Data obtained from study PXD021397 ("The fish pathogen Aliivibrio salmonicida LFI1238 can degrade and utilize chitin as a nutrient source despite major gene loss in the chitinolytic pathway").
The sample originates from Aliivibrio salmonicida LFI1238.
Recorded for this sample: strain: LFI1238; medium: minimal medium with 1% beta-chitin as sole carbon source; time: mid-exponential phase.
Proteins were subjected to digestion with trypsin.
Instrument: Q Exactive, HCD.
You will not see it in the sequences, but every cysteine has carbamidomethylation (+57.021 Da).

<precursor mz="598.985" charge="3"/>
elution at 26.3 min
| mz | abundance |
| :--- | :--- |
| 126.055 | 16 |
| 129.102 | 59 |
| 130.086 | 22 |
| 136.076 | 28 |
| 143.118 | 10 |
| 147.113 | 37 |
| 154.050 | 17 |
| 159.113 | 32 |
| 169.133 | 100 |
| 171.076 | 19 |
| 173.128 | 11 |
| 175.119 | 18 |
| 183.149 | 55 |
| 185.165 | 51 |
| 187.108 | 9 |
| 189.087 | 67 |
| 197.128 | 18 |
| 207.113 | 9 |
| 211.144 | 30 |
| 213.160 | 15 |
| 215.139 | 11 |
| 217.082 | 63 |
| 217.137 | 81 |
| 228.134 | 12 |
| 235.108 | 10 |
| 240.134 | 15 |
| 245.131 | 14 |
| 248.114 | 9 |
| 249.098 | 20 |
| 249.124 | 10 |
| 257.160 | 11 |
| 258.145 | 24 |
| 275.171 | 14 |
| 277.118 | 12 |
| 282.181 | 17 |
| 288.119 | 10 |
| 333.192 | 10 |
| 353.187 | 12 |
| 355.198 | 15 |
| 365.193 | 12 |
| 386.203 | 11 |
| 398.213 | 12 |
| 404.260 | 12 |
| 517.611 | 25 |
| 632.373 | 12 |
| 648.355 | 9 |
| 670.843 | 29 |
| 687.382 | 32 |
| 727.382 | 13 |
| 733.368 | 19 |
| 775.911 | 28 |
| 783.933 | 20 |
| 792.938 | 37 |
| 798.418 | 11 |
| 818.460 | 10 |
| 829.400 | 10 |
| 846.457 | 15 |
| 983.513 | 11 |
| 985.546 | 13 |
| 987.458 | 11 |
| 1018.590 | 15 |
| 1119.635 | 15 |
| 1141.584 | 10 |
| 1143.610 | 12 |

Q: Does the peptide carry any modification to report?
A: No, there is none to report.

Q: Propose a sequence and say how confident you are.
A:
  IMPLAQSAHLTVEEQK (prob. 99%)

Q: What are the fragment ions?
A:
129.102 → y1-H2O
130.086 → y1-NH3
147.113 → y1
217.137 → a2
245.131 → b2
257.160 → y2-H2O
258.145 → y2-NH3
275.171 → y2
282.181 → int. PLA
386.203 → y3-H2O
517.611 → y14 3+
670.843 → y12 2+
727.382 → y13 2+
733.368 → y6
775.911 → y14 2+
846.457 → y7
983.513 → y8
1141.584 → y10
Looks chimeric with: VITGLGHTSLSVLDTKR/3 at m/z 599.68, with y1 175.119, b2 213.160, y3 404.260, y5 632.373, y9 1018.590, y10 1119.635